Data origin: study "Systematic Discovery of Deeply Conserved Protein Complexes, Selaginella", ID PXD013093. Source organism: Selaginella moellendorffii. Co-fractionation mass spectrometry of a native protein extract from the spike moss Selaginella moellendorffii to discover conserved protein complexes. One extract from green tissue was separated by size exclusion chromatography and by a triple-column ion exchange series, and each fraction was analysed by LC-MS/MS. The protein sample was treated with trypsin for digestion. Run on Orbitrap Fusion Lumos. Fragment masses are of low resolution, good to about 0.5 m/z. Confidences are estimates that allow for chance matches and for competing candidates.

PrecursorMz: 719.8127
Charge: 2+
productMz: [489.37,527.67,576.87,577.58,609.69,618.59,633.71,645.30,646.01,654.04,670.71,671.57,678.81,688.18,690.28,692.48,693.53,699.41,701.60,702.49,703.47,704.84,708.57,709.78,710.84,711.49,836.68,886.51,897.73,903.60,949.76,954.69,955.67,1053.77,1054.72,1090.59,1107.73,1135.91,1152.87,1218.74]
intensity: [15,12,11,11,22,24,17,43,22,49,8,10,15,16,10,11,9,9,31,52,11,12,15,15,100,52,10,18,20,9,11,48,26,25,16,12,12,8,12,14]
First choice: QQQSHFM[+15.9949]GFQAN
ID confidence: firm, 98%
Modifications: oxidation on M7
Chemical formula: C61H87N19O20S
Monoisotopic mass: 1437.6095 Da
Intensity explained: 19%
Backbone bonds with an ion: 2 of 11
Precursor neutral mass: 1437.611 Da
Termini: one end was not made by the enzyme
Order not shown by the fragments: S4-A11
Labelled peaks:
y9^2 527.67
b11^2 654.04
p-H2O^2 710.84